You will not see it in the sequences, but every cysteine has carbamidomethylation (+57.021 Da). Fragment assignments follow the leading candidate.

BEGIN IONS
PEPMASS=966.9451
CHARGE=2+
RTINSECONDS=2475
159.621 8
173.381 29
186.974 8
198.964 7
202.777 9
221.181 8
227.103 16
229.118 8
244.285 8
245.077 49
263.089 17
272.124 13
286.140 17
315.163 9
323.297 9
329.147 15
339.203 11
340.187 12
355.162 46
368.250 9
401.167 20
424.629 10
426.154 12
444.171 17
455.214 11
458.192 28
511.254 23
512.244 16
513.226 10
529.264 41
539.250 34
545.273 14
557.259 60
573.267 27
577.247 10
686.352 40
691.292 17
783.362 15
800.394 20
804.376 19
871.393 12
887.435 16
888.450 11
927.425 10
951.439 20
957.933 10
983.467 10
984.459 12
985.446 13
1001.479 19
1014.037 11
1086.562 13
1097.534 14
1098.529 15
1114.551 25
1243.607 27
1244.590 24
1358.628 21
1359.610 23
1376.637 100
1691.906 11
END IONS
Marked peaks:
* 263.09 = y2+ +ED
* 577.25 = y6+
* 691.29 = y7+ +N
* 804.38 = y8+ +L
* 951.44 = y9+ +F
* 1376.64 = y13+
* 286.14 = b3+ +GDL
* 401.17 = b4+ +D
* 458.19 = b5+ +G
* 557.26 = b6+ +V
* 783.36 = b8+ +PE
* 245.08 = y2-H2O+
* 1358.63 = y13-H2O+
* 1359.61 = y13-NH3+
* 539.25 = b6-H2O+
* 529.26 = a6+
* 957.93 = prec-H2O++
* 272.12 = internal DGV
* 329.15 = internal EQA
* 355.16 = internal PEQ
* 573.27 = internal PEQAF
* 686.35 = internal PEQAFL
Possible sequences:
1. GDLDGVPEQAFLNSGGIED | very high
Chemical formula: C82H125N21O33; Monoisotopic mass: 1931.8749 Da; Precursor mass error: +0.4 ppm; Share of listed intensity explained: 55%; Organism: Ferrimicrobium acidiphilum; Precursor neutral mass: 1931.876 Da; Order not shown by the fragments: G1-L3, P7-E8, Q9-A10, S14-I17, E18-D19

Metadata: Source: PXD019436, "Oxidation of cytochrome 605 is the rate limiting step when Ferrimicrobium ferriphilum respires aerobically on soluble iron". Source species: Ferrimicrobium acidiphilum DSM 19497. Sample conditions: strain: DSM 19497; material: cells. Proteolytic enzyme: trypsin. Instrument: Orbitrap Fusion; fragmentation: HCD.